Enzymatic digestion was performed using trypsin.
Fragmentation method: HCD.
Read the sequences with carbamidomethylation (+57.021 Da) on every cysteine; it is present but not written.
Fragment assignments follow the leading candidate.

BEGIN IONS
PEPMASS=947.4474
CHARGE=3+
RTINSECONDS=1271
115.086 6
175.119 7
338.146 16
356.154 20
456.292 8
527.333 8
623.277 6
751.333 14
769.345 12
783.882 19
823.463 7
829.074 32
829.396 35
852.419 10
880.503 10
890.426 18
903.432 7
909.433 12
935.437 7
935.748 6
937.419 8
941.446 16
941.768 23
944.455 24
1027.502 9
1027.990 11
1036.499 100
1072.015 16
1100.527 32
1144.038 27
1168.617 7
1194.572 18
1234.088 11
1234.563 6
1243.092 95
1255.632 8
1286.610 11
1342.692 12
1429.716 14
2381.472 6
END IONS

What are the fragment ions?
| m/z | ion |
|---|---|
| 175.119 | y1 |
| 456.292 | y4 |
| 527.333 | y5 |
| 823.463 | y8 |
| 880.503 | y9 |
| 1168.617 | y13 |
| 1255.632 | y14 |
| 1342.692 | y15 |
| 1429.716 | y16 |
| 783.882 | y17++ |
| 852.419 | y18++ |
| 944.455 | y20++ |
| 1036.499 | y22++ |
| 1072.015 | y23++ |
| 1100.527 | y24++ |
| 1144.038 | y25++ |
| 1194.572 | y26++ |
| 1243.092 | y27++ |
| 1286.610 | y28++ |
| 890.426 | y29+++ |
| 909.433 | y30+++ |
| 356.154 | b5 |
| 769.345 | b10 |
| 937.419 | b22++ |
| 1027.502 | y22-H2O++ |
| 1027.990 | y22-NH3++ |
| 1234.088 | y27-H2O++ |
| 1234.563 | y27-NH3++ |
| 338.146 | b5-H2O |
| 623.277 | b8-H2O |
| 751.333 | b10-H2O |
| 935.437 | b12-H2O |
| 941.446 | prec-H2O+++ |
| 941.768 | prec-NH3+++ |

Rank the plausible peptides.
GGGPSPTSGAPSPSHHSSSGGSSGPAQAPALR
Est. probability: 0.99
Other candidates: none